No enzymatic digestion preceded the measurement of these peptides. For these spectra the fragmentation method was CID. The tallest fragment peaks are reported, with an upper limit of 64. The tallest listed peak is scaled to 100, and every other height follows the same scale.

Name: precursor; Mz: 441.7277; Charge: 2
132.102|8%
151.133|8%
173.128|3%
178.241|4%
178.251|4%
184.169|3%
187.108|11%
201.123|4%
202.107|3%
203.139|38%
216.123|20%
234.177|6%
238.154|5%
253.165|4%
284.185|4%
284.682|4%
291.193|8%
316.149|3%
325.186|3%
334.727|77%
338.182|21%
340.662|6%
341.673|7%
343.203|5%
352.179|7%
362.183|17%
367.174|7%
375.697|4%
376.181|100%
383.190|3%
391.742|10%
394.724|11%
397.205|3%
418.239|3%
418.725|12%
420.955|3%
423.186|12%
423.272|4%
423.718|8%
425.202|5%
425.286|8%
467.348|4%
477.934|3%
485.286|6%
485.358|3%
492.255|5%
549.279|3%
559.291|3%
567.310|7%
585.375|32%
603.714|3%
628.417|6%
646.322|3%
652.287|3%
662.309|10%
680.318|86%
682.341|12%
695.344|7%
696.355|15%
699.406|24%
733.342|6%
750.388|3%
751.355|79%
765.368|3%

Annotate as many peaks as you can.
y1 at 132.10, b4-H2O++ at 202.11, y2 at 203.14, b7++ at 340.66, b8-H2O++ at 367.17, b8++ at 376.18, y8-H2O++ at 383.19, b5 at 492.26, b6 at 549.28, y6 at 559.29, y7 at 646.32, b7-H2O at 662.31, b7 at 680.32, b8-H2O at 733.34, b8 at 751.36, y8-H2O at 765.37

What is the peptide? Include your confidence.
  VHSPAGMAL (0.99)

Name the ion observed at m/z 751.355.
The peak at m/z 751.355 is the ion b8, which here means the first 8 residues (VHSPAGMA), charge 1+.

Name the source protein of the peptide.
Protein SLC31A2 (SLC31A2, O15432), residues 20 to 28.

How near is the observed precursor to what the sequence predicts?
The calculated m/z comes out at 441.7287, for an error of -2.3 ppm.

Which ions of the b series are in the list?
b5, b6, b7 and b8.